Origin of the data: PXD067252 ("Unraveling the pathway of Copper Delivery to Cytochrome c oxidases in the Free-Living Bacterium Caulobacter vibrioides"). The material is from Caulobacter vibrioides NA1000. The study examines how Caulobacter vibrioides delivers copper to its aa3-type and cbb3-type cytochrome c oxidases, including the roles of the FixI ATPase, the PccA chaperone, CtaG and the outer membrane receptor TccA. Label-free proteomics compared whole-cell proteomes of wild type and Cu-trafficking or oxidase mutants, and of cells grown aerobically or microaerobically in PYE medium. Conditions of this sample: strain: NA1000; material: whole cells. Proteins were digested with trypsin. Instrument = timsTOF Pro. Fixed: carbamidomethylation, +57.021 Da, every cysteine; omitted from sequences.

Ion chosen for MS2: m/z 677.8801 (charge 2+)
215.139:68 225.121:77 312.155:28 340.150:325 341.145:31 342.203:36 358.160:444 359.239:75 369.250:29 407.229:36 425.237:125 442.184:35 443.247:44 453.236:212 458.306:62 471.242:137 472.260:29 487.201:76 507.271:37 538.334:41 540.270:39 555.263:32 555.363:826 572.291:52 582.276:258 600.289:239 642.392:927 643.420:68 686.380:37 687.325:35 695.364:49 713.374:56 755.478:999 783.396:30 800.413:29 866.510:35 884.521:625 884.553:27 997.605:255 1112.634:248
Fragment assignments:
  359.239 y3
  458.306 y4
  555.363 y5
  642.392 y6
  755.478 y7
  884.521 y8
  997.605 y9
  1112.634 y10
  358.160 b3
  471.242 b4
  600.289 b5
  713.374 b6
  800.413 b7
  538.334 y5-NH3
  866.510 y8-H2O
  225.121 b2-H2O
  340.150 b3-H2O
  453.236 b4-H2O
  582.276 b5-H2O
  695.364 b6-H2O
  215.139 a2
  443.247 a4
  572.291 a5
  342.203 int(LDL)
Likeliest peptide: ELDLELSPVLAR
Match probability: 99%
Share of listed intensity explained: 90% | Bond coverage: 8 of 11 | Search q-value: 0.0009 | Source protein: Small ribosomal subunit protein bS6 (rpsF, B8GVN6) | Location: 95-106 | Measured neutral mass: 1353.746 Da | Specificity: one end was not made by the enzyme